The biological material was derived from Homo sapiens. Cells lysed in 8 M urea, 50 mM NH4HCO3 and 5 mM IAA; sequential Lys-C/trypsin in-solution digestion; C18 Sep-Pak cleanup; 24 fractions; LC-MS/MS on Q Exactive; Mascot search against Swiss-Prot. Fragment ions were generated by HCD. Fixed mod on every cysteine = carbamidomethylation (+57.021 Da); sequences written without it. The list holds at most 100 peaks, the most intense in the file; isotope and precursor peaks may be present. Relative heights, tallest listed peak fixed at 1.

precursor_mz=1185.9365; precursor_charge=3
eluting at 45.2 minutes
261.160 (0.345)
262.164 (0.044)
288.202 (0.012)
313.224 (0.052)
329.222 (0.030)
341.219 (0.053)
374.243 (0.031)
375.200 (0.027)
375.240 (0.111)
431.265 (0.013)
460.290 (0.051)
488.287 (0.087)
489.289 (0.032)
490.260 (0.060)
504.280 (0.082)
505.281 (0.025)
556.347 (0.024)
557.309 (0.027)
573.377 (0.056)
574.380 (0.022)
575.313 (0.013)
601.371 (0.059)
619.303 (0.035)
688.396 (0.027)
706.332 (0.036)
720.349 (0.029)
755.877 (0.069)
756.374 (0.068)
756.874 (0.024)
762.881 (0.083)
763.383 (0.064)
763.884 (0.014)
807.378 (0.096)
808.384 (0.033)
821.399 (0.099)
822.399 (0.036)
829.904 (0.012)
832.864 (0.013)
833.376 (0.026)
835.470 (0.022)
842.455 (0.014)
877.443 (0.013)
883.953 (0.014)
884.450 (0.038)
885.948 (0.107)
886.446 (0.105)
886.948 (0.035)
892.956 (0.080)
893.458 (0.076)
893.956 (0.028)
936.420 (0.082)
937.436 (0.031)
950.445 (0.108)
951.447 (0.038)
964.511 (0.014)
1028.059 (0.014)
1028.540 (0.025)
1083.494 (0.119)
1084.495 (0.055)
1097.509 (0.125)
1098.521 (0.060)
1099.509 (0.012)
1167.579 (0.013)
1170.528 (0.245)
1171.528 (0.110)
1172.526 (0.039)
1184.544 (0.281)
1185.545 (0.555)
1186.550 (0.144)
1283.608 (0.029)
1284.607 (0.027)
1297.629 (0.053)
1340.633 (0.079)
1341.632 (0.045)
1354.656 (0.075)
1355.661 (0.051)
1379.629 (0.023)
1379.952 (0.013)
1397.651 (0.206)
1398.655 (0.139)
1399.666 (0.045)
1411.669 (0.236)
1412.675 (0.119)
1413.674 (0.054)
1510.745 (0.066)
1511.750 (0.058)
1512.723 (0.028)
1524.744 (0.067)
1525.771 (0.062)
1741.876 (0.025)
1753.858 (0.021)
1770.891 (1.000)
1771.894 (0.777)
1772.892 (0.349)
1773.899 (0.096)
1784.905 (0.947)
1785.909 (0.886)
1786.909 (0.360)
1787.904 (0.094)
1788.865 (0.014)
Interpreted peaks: y2 +LR at 288.202, y3 +S at 375.240, y4 +E at 504.280, y5 +D at 619.303, y6 +T at 720.349, y7 +T at 821.399, y8 +E at 950.445, y9 +F at 1097.509, y11 +LS at 1297.629, y12 +G at 1354.656, y13 +G at 1411.669, y13^2+ at 706.332, y14 +I at 1524.744, y14^2+ at 762.881, y16 +LF at 1784.905, y16^2+ at 892.956, y16-H2O^2+ at 883.953, y16-NH3^2+ at 884.450, b10-H2O at 1099.509, b15-H2O^2+ at 877.443, internal-IGGL at 341.219, internal-LFI at 374.243, internal-FIGG at 375.200, internal-LFIG at 431.265, y4 isotope at 505.281, y14^2+ isotope at 763.383, y14^2+ 2nd isotope at 763.884, y7 isotope at 822.399, y16^2+ isotope at 893.458, y16^2+ 2nd isotope at 893.956, y8 isotope at 951.447, y9 isotope at 1098.521, y12 isotope at 1355.661, y13 isotope at 1412.675, y13 2nd isotope at 1413.674, y16 isotope at 1785.909, y16 2nd isotope at 1786.909, y16 3rd isotope at 1787.904
Best match: M(+15.99)SKSESPKEPEQLRKLFIGGLSFETTDESLR - 90%
Molecular formula: C154H251N41O53S | Calculated mass: 3554.7927 Da | Precursor error: -1.4 ppm | Explained intensity: 40% | Order not fixed by the main ion series: M1-K15, L16-F17, L21-S22, L30-R31